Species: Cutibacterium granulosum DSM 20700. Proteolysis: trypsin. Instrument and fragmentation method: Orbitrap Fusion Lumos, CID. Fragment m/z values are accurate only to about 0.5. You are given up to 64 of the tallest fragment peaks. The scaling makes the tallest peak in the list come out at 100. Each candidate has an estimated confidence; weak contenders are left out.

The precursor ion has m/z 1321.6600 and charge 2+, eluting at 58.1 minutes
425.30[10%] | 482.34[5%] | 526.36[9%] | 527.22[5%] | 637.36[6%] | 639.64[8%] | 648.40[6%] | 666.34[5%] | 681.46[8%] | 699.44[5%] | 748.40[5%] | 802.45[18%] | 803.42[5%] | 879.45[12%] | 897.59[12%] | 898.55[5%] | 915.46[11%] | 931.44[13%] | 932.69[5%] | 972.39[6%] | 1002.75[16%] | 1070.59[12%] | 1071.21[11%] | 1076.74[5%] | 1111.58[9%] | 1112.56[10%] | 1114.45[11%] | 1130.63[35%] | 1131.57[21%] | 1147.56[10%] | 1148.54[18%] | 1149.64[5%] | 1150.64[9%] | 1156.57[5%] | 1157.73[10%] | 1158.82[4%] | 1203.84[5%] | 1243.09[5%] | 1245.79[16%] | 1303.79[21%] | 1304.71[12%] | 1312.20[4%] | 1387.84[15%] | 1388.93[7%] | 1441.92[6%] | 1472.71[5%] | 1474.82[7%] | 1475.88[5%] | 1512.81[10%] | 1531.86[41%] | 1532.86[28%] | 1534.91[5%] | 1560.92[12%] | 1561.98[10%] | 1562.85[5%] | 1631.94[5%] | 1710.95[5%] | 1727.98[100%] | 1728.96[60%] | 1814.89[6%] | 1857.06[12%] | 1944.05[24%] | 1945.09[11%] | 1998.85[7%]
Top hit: GTGLSSPVSEPVGSAADQAEYLTHLR
Certainty: secure, 99%
Formula: C113H180N32O41 | Theoretical neutral mass: 2641.2984 Da | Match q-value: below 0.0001 | Neutral mass: 2641.305 Da | Residues whose order the peaks leave open: G1-L4, P7-V8, P11-V12, H24-R26
Identified fragments:
425.30  y3
526.36  y4
639.64  y5
681.46  b8-H2O
699.44  b8
802.45  y6
803.42  y6 isotope
897.59  b10-H2O
898.55  b10-H2O isotope
915.46  b10
931.44  y7
1002.75  y8
1070.59  y20++
1111.58  b12
1112.56  y9-H2O
1114.45  y21++
1130.63  y9
1131.57  y9 isotope
1150.64  b13-H2O
1157.73  y22++
1245.79  y10
1387.84  y12
1388.93  y12 isotope
1474.82  y13
1475.88  y13 isotope
1512.81  b17
1531.86  y14
1532.86  y14 isotope
1710.95  y16-NH3
1727.98  y16
1728.96  y16 isotope
1857.06  y17
1944.05  y18
1945.09  y18 isotope